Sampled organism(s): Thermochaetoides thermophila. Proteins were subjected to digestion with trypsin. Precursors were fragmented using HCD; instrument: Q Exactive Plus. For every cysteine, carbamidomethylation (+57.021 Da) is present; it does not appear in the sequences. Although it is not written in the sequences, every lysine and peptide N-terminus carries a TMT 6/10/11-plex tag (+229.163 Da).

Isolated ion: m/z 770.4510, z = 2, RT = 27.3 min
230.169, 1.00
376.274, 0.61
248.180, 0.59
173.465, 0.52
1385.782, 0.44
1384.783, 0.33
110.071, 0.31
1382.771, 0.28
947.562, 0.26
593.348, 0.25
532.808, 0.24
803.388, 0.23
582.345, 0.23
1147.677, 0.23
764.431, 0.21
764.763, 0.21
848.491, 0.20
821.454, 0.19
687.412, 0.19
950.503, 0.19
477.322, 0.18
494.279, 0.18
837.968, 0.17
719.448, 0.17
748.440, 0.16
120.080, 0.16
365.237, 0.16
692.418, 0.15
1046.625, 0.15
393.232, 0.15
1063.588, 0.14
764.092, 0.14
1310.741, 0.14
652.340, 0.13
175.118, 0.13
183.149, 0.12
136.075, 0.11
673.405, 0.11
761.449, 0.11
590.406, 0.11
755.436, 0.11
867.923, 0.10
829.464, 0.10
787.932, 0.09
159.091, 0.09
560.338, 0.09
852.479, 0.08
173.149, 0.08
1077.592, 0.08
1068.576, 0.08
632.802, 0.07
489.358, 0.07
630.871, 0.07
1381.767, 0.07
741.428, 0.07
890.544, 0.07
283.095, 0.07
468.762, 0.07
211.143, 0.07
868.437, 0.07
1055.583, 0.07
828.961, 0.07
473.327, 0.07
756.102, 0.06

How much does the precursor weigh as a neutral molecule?
The neutral mass is 1538.887 Da, from (m/z − 1.00728) × 2.

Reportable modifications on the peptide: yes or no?
No.

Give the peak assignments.
* 376.274 = y_1 +K
* 477.322 = y_2 +T
* 590.406 = y_3 +L
* 719.448 = y_4 +E
* 848.491 = y_5 +E
* 947.562 = y_6 +V
* 1046.625 = y_7 +V
* 1147.677 = y_8 +T
* 393.232 = b_1 +Y
* 494.279 = b_2 +T
* 593.348 = b_3 +V
* 692.418 = b_4 +V
* 821.454 = b_5 +E
* 950.503 = b_6 +E
* 1063.588 = b_7 +L
* 365.237 = a_1
* 761.449 = prec-H2O++
* 136.075 = imm Y
* 230.169 = cleaved tag

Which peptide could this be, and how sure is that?
YTVVEELTK 99%